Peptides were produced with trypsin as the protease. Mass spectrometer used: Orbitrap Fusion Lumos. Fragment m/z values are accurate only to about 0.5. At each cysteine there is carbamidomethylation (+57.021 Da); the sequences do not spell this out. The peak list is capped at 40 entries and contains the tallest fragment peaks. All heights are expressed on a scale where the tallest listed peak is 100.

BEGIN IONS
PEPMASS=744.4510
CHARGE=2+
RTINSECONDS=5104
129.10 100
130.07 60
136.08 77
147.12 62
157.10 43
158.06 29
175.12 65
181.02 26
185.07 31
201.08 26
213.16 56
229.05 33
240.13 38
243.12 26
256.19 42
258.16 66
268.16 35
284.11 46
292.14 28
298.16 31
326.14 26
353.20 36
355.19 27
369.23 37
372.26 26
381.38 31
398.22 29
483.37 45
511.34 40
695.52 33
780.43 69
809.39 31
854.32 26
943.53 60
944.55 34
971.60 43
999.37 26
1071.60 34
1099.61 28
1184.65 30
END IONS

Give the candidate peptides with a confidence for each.
RKLLPSLYQLEK - 0.99

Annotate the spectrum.
147.12: y(1); 398.22: b(3); 511.34: b(4); 695.52: b(6); 971.60: b(8); 1099.61: b(9); 372.26: y(3)-17; 268.16: b(2)-17; 129.10: a(1); 136.08: imm(Y)